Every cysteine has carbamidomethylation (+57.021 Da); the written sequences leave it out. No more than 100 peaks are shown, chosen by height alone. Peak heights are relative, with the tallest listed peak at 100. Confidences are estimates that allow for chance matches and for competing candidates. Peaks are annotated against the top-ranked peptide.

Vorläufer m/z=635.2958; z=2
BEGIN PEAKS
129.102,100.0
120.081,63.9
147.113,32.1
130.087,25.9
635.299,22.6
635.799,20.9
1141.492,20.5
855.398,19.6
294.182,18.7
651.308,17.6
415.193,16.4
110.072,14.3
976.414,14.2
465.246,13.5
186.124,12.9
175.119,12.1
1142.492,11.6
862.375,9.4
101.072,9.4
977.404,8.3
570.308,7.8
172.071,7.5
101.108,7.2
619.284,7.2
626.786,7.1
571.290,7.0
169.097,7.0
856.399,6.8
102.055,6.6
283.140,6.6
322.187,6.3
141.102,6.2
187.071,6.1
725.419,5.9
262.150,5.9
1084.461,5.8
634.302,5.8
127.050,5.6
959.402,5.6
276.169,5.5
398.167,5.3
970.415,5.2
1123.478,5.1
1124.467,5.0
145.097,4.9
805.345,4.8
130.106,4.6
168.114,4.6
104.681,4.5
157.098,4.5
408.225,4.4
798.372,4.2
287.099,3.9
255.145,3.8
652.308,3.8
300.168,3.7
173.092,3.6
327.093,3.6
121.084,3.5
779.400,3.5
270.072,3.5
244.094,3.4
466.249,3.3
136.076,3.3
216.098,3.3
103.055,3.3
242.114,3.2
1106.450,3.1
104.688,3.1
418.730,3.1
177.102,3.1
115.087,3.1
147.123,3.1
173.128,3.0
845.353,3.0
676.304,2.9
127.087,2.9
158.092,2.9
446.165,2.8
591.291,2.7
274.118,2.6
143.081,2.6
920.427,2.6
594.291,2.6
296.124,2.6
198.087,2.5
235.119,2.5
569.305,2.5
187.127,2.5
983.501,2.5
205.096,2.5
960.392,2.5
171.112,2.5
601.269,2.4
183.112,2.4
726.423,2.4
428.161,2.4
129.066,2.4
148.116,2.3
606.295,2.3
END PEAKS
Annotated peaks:
- 101.108: a1
- 102.055: immonium E
- 120.081: immonium F
- 121.084: immonium F M+1
- 129.102: y1-H2O
- 130.087: y1-NH3
- 130.106: y1-H2O M+1
- 147.113: y1
- 148.116: y1 M+1
- 168.114: b2-H2O
- 169.097: b2-NH3
- 172.071: internal GN
- 177.102: internal GF-CO
- 186.124: b2
- 187.071: internal GE
- 187.127: b2 M+1
- 205.096: internal GF
- 244.094: internal GEG
- 276.169: y2-H2O
- 283.140: b3-NH3
- 287.099: internal GND
- 294.182: y2
- 300.168: b3
- 398.167: b4-NH3
- 408.225: y3
- 415.193: b4
- 465.246: y4
- 466.249: y4 M+1
- 591.291: a6
- 594.291: y5
- 601.269: b6-H2O
- 619.284: b6
- 626.786: precursor-NH3 2+
- 635.299: precursor 2+
- 635.799: precursor 2+ M+1
- 651.308: y6
- 652.308: y6 M+1
- 676.304: b7
- 798.372: y7
- 805.345: b8
- 855.398: y8
- 856.399: y8 M+1
- 862.375: b9
- 976.414: b10
- 1084.461: y10
- 1106.450: b11-NH3
- 1123.478: b11
- 1124.467: y11-NH3
- 1141.492: y11
- 1142.492: y11 M+1
Proposed sequence: KGNDGFGEGNFK
ID confidence: confident
Molecular formula: C55H80N16O19
Precursor mass error: -1.2 ppm
Source protein: 4-hydroxyphenylpyruvate dioxygenase (hppD, A0ABR4RI68)
Species: Bordetella bronchiseptica

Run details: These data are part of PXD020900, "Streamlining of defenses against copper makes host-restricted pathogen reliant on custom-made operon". Sample from Bordetella bronchiseptica. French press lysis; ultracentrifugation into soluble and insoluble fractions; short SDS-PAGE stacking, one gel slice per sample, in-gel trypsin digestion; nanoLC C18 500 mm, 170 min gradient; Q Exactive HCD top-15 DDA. Sample details: material: cells; medium: Stainer-Scholte medium. The proteins underwent trypsin digestion. For these measurements the instrument was Q Exactive.